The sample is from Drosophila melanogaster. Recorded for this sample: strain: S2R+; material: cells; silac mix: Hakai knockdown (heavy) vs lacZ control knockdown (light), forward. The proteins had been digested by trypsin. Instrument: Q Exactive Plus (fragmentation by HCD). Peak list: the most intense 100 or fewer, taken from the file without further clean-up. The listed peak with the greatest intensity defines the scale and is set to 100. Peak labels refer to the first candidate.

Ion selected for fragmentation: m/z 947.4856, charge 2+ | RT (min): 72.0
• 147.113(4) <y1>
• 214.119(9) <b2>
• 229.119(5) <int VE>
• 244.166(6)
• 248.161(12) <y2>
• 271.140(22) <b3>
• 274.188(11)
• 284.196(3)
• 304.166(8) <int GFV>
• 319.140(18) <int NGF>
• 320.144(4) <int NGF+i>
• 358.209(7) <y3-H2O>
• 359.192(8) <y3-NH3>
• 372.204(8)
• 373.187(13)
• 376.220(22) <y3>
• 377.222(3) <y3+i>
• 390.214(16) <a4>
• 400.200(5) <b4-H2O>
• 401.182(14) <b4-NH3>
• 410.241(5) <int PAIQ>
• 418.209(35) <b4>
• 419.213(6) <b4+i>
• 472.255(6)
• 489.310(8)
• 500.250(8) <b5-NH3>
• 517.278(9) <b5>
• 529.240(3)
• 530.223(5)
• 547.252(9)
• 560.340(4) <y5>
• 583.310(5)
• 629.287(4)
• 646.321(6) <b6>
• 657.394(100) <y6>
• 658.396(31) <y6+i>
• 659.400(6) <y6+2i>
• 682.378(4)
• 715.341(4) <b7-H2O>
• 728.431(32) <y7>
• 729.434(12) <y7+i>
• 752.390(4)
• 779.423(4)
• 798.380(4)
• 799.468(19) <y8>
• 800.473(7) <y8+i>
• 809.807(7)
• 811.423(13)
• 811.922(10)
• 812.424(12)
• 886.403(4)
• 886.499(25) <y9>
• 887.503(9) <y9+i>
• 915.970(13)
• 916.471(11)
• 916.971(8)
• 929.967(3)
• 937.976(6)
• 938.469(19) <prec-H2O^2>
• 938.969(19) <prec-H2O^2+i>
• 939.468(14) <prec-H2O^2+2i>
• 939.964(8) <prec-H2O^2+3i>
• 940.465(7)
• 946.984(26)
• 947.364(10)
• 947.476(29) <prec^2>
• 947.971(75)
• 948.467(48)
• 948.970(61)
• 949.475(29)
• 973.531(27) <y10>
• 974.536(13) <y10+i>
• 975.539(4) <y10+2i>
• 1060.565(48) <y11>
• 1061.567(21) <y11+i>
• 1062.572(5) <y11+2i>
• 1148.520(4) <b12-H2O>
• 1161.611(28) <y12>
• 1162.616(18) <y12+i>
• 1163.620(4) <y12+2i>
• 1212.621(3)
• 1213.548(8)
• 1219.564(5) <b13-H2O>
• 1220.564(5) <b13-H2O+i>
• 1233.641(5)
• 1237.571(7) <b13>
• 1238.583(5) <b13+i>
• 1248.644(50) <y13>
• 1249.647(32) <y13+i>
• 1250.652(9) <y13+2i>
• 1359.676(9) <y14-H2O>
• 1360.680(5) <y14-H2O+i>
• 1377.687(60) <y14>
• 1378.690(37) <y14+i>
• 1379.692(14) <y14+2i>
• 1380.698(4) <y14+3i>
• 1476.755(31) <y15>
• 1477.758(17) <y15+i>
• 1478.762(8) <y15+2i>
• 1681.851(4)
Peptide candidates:
* VNGFVESTSSSAAPAIQTK | 0.99
Mods: none | Calculated mass: 1892.9480 Da | Share of listed intensity explained: 69% | Backbone bonds with an ion: 16 of 18 | From protein: Inosine-5'-monophosphate dehydrogenase (ras, Q07152) | Location: 9-27 | Organism: Drosophila melanogaster